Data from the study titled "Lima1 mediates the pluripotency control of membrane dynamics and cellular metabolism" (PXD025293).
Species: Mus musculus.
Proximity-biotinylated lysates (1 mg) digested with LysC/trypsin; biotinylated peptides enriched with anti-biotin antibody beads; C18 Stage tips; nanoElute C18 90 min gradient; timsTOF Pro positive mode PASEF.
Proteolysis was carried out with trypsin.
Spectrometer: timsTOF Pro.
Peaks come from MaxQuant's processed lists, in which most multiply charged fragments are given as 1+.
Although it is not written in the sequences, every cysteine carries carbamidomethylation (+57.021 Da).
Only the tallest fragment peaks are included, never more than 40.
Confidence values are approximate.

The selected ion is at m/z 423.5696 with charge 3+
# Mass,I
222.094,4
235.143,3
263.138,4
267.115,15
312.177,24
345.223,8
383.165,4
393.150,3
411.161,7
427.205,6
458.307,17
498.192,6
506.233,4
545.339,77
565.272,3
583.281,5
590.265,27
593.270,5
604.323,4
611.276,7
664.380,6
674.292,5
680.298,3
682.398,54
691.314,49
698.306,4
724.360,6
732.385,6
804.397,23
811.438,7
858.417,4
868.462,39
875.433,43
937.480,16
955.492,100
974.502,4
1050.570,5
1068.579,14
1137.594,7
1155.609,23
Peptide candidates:
1. ISLSGEHSIIGR [almost certain]
Theoretical neutral mass: 1267.6884 Da
Mass error: -1.2 ppm
Cleavages seen: 9 of 11
Protein match: Superoxide dismutase [Cu-Zn] (Sod1, P08228)
Protein's organism: Mus musculus
Observed mass: 1267.687 Da
Specificity: one end was not made by the enzyme
Stretches of unproven order: I10-R12
Annotation: 955.492 y9, 545.339 y5, 682.398 y6, 868.462 y8, 1155.609 y11, 458.307 y4, 937.480 y9-H2O, 1068.579 y10, 345.223 y3, 1137.594 y11-H2O, 811.438 y7, 411.161 int SGEH, 724.360 b7, 1050.570 y10-H2O